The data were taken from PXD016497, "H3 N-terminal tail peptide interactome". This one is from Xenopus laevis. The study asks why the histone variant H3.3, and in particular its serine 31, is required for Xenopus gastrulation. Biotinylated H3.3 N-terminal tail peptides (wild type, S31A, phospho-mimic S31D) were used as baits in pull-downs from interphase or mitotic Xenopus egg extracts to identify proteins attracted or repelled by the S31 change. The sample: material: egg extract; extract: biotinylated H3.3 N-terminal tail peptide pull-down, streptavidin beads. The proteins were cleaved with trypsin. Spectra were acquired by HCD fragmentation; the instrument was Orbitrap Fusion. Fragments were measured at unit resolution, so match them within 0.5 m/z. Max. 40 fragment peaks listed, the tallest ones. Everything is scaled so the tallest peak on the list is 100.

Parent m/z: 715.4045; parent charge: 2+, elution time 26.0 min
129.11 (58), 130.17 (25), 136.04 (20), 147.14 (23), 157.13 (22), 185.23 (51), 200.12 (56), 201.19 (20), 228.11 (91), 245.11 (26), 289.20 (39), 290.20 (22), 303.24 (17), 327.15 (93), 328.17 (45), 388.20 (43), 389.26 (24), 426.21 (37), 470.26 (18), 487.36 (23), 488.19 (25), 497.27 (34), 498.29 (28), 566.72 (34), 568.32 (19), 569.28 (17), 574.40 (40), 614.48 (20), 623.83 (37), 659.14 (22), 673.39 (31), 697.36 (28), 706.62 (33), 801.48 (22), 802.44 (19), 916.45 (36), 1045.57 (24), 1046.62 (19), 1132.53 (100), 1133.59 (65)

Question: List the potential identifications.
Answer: LAISEDQVATVRK [almost certain]

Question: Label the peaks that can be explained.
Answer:
ion	m/z
y1	147.14
y2	303.24
y5	574.40
y6	673.39
y7	801.48
y8	916.45
y9	1045.57
y10	1132.53
y10^2	566.72
y11^2	623.83
y12^2	659.14
b2	185.23
y1-H2O	129.11
y11-H2O^2	614.48
a2	157.13
prec-H2O^2	706.62
y9 iso1	1046.62
y10 iso1	1133.59

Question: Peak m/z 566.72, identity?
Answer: At m/z 566.72 the ion is y10^2, which denotes the last 10 residues (SEDQVATVRK), charge 2+.